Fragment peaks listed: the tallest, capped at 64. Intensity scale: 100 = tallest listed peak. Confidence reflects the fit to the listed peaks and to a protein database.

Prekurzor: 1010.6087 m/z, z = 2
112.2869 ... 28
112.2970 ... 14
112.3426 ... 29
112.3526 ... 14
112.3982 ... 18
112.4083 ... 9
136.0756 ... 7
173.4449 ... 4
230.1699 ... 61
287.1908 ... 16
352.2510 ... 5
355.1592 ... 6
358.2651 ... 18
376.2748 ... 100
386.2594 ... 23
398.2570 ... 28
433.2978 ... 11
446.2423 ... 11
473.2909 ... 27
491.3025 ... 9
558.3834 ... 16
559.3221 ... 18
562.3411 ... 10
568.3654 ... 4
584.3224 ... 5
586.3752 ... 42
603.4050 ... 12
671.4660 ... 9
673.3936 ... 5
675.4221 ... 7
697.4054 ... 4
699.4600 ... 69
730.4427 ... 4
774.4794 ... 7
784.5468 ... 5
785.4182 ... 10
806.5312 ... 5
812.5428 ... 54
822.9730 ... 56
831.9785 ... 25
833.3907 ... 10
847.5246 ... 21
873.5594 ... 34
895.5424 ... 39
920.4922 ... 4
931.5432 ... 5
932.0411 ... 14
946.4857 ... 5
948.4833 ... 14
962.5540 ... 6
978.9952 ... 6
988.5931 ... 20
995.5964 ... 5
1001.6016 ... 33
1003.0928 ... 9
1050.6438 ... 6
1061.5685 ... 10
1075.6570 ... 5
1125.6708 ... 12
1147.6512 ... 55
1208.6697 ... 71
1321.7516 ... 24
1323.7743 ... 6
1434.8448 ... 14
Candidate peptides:
* (tmt)-GVSLLLPTDVVIADK(tmt) with a sodium ion in place of a proton (+21.982 Da); the site is not settled (good)
Neutral mass: 2019.203 Da
Peak annotations: 230.1699 is intact tag | 287.1908 is b1 | 358.2651 is a2 | 376.2748 is y1 | 386.2594 is b2 | 473.2909 is b3 | 491.3025 is y2 | 558.3834 is a4 | 562.3411 is y3 | 568.3654 is b4-H2O | 586.3752 is b4 | 671.4660 is a5 | 675.4221 is y4 | 699.4600 is b5 | 784.5468 is a6 | 812.5428 is b6 | 873.5594 is y6 | 1001.6016 is precursor-H2O^2 | 1147.6512 is b9 | 1208.6697 is y9 | 1321.7516 is y10 | 1434.8448 is y11

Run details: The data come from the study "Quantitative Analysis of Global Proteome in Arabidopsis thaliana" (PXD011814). Species sampled: Arabidopsis thaliana. Recorded for this sample: material: seedling. Cleavage enzyme: trypsin. These are HCD spectra acquired on Q Exactive.